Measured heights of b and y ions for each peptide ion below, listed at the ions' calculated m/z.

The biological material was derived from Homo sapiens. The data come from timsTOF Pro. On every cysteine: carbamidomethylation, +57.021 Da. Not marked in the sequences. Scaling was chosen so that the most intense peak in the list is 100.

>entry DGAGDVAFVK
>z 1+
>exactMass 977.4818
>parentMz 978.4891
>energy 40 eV
x=244.0928 y=60 b3
x=393.2496 y=63 y3
x=416.1412 y=66 b5
x=464.2867 y=66 y4
x=563.3552 y=98 y5
x=586.2467 y=45 b7
x=678.3821 y=100 y6
x=733.3151 y=46 b8
x=832.3835 y=39 b9
x=863.4622 y=36 y9

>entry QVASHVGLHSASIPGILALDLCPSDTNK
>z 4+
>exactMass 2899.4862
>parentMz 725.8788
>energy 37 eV
x=362.2034 y=14 y3
x=411.1765 y=21 y7++
x=467.7186 y=25 y8++
x=477.2303 y=22 y4
x=508.7672 y=25 b10++
x=523.2623 y=24 b5
x=544.2858 y=12 b11++
x=564.2624 y=22 y5
x=587.8018 y=18 b12++
x=622.3307 y=23 b6
x=644.3439 y=31 b13++
x=661.3151 y=100 y6
x=673.8347 y=13 y12++
x=679.3522 y=19 b7
x=692.8702 y=11 b14++
x=721.3810 y=58 b15++
x=777.9230 y=46 b16++
x=792.4363 y=14 b8
x=807.4138 y=4 y15++
x=821.3458 y=61 y7
x=834.4650 y=14 b17++
x=869.9836 y=15 b18++
x=929.4952 y=9 b9
x=934.4299 y=14 y8
x=984.0391 y=28 b20++
x=1016.5272 y=20 b10
x=1040.5811 y=9 b21++
x=1049.4568 y=19 y9
x=1087.5643 y=13 b11
x=1162.5409 y=25 y10
x=1174.5963 y=22 b12
x=1212.6388 y=9 b24++
x=1233.5780 y=9 y11
x=1287.6804 y=15 b13
x=1346.6620 y=7 y12

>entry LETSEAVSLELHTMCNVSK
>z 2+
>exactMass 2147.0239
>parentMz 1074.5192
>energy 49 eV
x=560.2562 y=46 b5
x=631.2933 y=38 b6
x=730.3618 y=63 b7
x=817.3938 y=34 b8
x=839.3750 y=52 y7
x=930.4778 y=54 b9
x=976.4339 y=34 y8
x=1089.5179 y=51 y9
x=1218.5605 y=100 y10
x=1331.6447 y=28 y11
x=1517.7451 y=34 y13

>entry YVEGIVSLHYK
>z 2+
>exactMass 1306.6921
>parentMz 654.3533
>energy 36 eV
x=263.1390 y=100 b2
x=310.1761 y=69 y2
x=447.2350 y=77 y3
x=449.2031 y=55 b4
x=560.3191 y=33 y4
x=647.3511 y=64 y5
x=746.4196 y=74 y6
x=916.5251 y=6 y8
x=1045.5676 y=46 y9